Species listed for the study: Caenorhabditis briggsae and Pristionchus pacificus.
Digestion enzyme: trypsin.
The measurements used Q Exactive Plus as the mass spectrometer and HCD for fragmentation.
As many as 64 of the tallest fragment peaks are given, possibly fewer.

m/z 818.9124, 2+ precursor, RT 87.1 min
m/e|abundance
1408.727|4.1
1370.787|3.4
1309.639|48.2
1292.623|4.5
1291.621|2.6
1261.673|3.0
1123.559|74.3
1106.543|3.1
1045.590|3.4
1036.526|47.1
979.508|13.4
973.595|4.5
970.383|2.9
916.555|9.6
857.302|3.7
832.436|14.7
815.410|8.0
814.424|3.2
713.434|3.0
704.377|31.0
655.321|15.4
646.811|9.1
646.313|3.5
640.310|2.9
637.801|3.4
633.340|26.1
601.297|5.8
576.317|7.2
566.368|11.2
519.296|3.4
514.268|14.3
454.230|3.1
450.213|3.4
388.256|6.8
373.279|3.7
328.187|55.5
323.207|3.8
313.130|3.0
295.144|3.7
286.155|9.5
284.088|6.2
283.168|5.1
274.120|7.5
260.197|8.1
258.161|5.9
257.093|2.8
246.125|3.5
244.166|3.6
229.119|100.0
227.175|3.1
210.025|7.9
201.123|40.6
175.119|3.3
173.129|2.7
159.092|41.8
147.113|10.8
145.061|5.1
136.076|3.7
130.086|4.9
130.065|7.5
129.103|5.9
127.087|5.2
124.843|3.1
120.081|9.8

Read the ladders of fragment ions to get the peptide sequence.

In neutral form, the 2+ precursor at m/z 818.9124 has a mass of 1635.810 Da.

y series, read from the C-terminus, starting from water plus a proton (19.018):
y1 147.113: +128.095 = K
y2 260.197: +113.084 = L/I
y3 388.256: +128.059 = Q
y4 519.296: +131.040 = M
y5 576.317: +57.021 = G
y6 633.340: +57.023 = G
y7 704.377: +71.037 = A
y8 832.436: +128.059 = Q
y9 979.508: +147.072 = F
y10 1036.526: +57.018 = G
y11 1123.559: +87.033 = S
y12 1309.639: +186.080 = W
Last y ion to MH+: 327.18 = an unassigned stretch

b ladder from the N-terminus, baseline proton = 1.007:
b2 229.119: +228.112 = a gap that may be D + L/I, or E + V, or M + P (this step gives no order)
b3 328.187: +99.068 = V
b4 514.268: +186.081 = W
b5 601.297: +87.029 = S

Reading, N- to C-terminus: {228.112}VWSGFQAGGMQLK (unresolved stretches are given as masses). L = Leu or Ile.

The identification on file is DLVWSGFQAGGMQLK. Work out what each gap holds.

228.112 = DL (calculated 228.111)
Total: 1635.808 Da calculated, 1635.810 Da from the precursor.

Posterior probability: 99%
Fragment matches: b2 229.12 | y11 1123.56 | b3 328.19 | y12 1309.64 | y10 1036.53 | Imm-W 159.09 | a2 201.12 | y7 704.38 | y6 633.34 | y12^2 655.32 | y8 832.44 | b4 514.27 | y9 979.51 | y1 147.11 | Imm-F 120.08 | internal-VW 286.16 | y12-NH3^2 646.81 | y2 260.20 | y8-NH3 815.41 | internal-WS 274.12 | y5 576.32 | y3 388.26 | internal-VW-CO 258.16 | y1-H2O 129.10 | b5 601.30 | internal-SG 145.06 | y1-NH3 130.09 | y12-NH3 1292.62 | y12-H2O^2 646.31 | internal-WS-CO 246.13 | y4 519.30 | b6-H2O 640.31 | y12-H2O 1291.62